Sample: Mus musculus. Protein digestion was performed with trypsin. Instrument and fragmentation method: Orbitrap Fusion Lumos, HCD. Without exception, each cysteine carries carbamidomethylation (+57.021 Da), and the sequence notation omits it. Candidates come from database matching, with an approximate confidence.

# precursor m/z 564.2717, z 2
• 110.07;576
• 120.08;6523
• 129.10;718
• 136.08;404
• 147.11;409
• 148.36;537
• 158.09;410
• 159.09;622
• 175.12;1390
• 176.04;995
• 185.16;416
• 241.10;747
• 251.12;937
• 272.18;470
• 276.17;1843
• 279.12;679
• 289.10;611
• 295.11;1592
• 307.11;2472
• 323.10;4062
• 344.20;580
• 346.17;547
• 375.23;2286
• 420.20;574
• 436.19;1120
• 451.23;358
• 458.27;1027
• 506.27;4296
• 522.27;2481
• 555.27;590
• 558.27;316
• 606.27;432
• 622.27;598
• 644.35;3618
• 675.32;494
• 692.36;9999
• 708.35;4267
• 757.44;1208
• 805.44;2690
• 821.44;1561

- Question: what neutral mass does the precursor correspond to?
  Mass (neutral) 1126.529 Da, computed as (m/z − 1.00728) × 2.

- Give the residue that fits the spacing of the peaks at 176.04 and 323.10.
  The separation is 147.06, consistent with phenylalanine (F) at residue mass 147.07.

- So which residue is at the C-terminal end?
  Arginine, R.

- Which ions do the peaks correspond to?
  m/z 175.12: y1
m/z 276.17: y2
m/z 375.23: y3
m/z 506.27: y4
m/z 692.36: y5
m/z 805.44: y6
m/z 176.04: b1
m/z 323.10: b2
m/z 436.19: b3
m/z 622.27: b4
m/z 158.09: y1-NH3
m/z 675.32: y5-NH3
m/z 558.27: b4-CH4SO
m/z 295.11: a2
m/z 555.27: precursor-H2O++
m/z 120.08: imm(F)
m/z 159.09: imm(W)

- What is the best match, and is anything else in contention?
  - (fo)-M(ox)FLWMVTR (prob. 85%)
- anything else (prob. 15%)

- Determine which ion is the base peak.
  For m/z 692.36, the assignment is y5: the last 5 residues (WMVTR), charge 1+.

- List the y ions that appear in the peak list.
  y1, y2, y3, y4, y5 and y6.

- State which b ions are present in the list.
  b1, b2, b3 and b4.

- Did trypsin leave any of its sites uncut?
  Zero.